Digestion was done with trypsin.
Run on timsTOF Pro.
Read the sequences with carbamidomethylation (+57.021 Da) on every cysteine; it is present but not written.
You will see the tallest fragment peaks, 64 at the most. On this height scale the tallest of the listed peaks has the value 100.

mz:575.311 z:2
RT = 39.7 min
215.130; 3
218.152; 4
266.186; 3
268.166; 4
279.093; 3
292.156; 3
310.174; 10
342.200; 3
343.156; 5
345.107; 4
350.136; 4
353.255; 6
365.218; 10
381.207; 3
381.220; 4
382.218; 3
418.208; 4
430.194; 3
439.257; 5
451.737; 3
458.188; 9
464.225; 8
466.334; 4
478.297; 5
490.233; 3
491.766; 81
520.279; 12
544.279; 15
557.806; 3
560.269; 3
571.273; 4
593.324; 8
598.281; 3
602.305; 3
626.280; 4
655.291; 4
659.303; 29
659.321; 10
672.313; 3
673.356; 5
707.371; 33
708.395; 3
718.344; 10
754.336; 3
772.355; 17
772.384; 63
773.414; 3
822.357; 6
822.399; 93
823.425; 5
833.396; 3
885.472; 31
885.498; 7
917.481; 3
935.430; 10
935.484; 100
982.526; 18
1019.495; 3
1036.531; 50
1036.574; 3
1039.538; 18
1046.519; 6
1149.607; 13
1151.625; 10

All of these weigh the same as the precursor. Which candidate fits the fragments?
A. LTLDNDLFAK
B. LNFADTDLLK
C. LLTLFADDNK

Pick A, LTLDNDLFAK. Totals of matched b and y ions: 9 for A, 1 for B and 2 for C.

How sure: 99%
What each peak is: 218.15 = y(2); 365.22 = y(3); 458.19 = internal LDND; 478.30 = y(4); 490.23 = internal NDLF; 593.32 = y(5); 655.29 = b(6)-17; 672.31 = b(6); 707.37 = y(6); 822.40 = y(7); 917.48 = y(8)-18; 935.48 = y(8); 1019.50 = y(9)-17; 1036.53 = y(9); 1149.61 = prec